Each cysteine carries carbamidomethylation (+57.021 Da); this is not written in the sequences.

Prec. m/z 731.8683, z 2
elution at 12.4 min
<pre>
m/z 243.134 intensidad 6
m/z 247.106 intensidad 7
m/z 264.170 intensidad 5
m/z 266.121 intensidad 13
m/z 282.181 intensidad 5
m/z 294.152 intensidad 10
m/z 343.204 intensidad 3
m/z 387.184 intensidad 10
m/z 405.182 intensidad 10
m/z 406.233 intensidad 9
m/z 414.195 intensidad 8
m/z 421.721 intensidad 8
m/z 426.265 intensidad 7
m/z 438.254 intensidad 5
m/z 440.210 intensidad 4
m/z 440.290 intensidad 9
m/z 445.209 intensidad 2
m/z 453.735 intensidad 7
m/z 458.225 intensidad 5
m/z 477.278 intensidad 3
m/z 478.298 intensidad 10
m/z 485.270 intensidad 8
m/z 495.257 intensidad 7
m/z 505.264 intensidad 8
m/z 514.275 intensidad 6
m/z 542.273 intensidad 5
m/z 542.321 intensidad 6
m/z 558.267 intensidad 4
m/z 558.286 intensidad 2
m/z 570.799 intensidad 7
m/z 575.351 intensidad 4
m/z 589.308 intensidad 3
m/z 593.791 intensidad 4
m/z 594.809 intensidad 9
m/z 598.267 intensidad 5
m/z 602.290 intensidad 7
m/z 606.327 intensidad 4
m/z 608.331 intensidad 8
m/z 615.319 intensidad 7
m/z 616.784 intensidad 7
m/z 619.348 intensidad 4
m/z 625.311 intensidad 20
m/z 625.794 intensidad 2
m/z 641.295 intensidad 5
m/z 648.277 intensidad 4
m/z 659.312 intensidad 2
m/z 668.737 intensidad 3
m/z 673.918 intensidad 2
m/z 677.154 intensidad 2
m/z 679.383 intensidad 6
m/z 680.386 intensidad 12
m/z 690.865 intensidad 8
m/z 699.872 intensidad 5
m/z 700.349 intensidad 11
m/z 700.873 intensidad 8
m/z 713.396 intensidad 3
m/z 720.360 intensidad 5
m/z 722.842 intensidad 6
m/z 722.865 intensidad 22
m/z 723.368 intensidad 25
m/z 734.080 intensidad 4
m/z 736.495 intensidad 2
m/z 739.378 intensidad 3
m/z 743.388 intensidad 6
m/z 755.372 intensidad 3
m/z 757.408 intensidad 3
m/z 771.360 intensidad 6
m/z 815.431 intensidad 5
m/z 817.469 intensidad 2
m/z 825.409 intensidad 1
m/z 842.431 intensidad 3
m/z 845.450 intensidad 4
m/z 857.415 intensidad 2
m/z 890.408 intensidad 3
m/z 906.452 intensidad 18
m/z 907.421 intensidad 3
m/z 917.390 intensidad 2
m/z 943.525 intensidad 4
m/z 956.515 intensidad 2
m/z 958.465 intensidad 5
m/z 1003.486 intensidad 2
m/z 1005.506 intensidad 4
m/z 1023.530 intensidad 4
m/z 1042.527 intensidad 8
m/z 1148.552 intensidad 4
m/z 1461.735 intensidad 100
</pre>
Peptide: EINTVYHLAQM[+15.9949]K [0.99]
Modified residues: oxidation on M11
Formula: C64H103N17O20S
Theoretical neutral mass: 1461.7286 Da
Backbone bonds with an ion: 6 of 11
Protein match: Nuclear membrane organization protein APQ12 (APQ12, P40532)
Protein positions: 121-132
Protein's organism: Saccharomyces cerevisiae
Precursor neutral mass: 1461.722 Da
Order not shown by the fragments: E1-I2, N3-T4, L8-Q10, M11-K12
Assignments:
| m/z | ion |
|---|---|
| 723.368 | precursor-NH3++ |
| 722.865 | precursor-H2O++ |
| 906.452 | y7 |
| 405.182 | y3-NH3 |
| 294.152 | y2 |
| 602.290 | y10-NH3++ |
| 453.735 | y7++ |
| 243.134 | b2 |
| 743.388 | y6 |
| 720.360 | b6 |
| 458.225 | b4 |
| 699.872 | precursor-CH4SO++ |
| 606.327 | y5 |
| 1005.506 | y8 |
| 1023.530 | b9-H2O |
| 440.210 | b4-H2O |
| 589.308 | y5-NH3 |
| 445.209 | y7-NH3++ |
| 857.415 | b7 |

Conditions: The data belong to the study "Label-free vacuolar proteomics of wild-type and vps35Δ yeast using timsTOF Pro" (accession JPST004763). Organism of origin: Saccharomyces cerevisiae. The sample was digested using trypsin. Spectrometer: timsTOF Pro.